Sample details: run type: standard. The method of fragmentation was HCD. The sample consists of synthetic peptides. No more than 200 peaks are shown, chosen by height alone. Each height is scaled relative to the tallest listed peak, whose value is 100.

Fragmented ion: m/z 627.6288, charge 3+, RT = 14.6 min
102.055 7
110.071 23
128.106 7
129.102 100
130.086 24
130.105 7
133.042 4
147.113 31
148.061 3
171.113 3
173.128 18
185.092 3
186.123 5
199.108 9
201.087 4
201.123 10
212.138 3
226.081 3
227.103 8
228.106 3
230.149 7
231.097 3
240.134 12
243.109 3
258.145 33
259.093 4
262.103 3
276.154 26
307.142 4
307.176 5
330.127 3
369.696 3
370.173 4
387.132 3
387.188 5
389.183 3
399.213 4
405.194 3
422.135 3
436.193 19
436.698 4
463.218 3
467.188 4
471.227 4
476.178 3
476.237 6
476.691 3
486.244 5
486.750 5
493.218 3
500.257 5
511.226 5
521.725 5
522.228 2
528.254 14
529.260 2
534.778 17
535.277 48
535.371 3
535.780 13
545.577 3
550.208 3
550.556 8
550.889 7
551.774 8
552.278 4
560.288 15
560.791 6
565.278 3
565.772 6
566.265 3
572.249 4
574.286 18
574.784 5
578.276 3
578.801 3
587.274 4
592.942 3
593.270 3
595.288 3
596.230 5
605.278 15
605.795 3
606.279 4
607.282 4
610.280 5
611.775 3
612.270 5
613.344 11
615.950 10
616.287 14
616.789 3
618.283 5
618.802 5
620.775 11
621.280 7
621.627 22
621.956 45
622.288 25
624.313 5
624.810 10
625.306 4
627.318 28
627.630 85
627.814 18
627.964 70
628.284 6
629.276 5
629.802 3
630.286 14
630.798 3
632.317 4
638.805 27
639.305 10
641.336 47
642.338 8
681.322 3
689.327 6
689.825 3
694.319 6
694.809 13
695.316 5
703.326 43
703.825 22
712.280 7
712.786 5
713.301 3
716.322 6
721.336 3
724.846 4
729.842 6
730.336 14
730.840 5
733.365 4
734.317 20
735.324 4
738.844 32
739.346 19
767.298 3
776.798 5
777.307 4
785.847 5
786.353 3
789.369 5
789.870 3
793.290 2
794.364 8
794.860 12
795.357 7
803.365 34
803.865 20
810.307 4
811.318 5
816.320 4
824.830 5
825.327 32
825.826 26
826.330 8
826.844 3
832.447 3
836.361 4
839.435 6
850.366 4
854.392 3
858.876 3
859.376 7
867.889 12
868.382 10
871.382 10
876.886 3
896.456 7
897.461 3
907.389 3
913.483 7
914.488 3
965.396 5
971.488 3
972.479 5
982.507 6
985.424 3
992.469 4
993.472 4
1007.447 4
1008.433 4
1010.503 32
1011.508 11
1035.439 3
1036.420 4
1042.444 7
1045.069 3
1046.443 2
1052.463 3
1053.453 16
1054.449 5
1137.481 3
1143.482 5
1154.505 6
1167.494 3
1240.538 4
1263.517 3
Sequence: NQRELPTGNHEEAEEK
Probability: 0.99
Mods: none; Chemical formula: C76H121N25O31; Precursor mass error: -0.8 ppm; Order not fixed by the main ion series: N1-Q2
Annotated peaks:
ion	m/z
imm. E	102.06
imm. H	110.07
y1-H2O	129.10
y1-NH3	130.09
y1-H2O M+1	130.11
y1	147.11
int(PT-CO)	171.11
int(PT)	199.11
int(EA)	201.09
b2-NH3	226.08
int(EE-CO)	231.10
b2	243.11
y2-H2O	258.15
int(EE)	259.09
y2	276.15
int(EEA)	330.13
b6(2+)	369.70
int(PTGN)	370.17
y3-H2O	387.19
b3	399.21
y3	405.19
y7(2+)	436.19
y7(2+) M+1	436.70
int(HEEA)	467.19
y4	476.24
y8(2+)	493.22
a4	500.26
b4-NH3	511.23
y9(2+)	521.73
y9(2+) M+1	522.23
b4	528.25
b4 M+1	529.26
b10-H2O(2+)	565.28
b10-NH3(2+)	565.77
y10(2+)	572.25
b10(2+)	574.29
b10(2+) M+1	574.78
y5-H2O	587.27
y5	605.28
y5 M+1	606.28
y11-H2O(2+)	611.78
y11-NH3(2+)	612.27
a5	613.34
y11(2+)	620.78
y11(2+) M+1	621.28
p-H2O(3+)	621.63
p-NH3(3+)	621.96
p-NH3(3+) M+1	622.29
b5-NH3	624.31
p(3+)	627.63
p(3+) M+1	627.96
b11-H2O(2+)	629.80
b11-NH3(2+)	630.29
b11(2+)	638.81
b11(2+) M+1	639.31
b5	641.34
b5 M+1	642.34
b12-H2O(2+)	694.32
b12-NH3(2+)	694.81
b12-NH3(2+) M+1	695.32
b12(2+)	703.33
b12(2+) M+1	703.83
b13-H2O(2+)	729.84
b13-NH3(2+)	730.34
b13-NH3(2+) M+1	730.84
y6	734.32
y6 M+1	735.32
b13(2+)	738.84
b13(2+) M+1	739.35
b14-H2O(2+)	794.36
b14-NH3(2+)	794.86
b14-NH3(2+) M+1	795.36
b14(2+)	803.37
b14(2+) M+1	803.87
b7	839.44
b15-H2O(2+)	858.88
b15-NH3(2+)	859.38
b15(2+)	867.89
y7	871.38
b8	896.46
b8 M+1	897.46
a9	982.51
y8	985.42
b9-NH3	993.47
b9	1010.50
b9 M+1	1011.51
y9	1042.44
y10	1143.48
y11	1240.54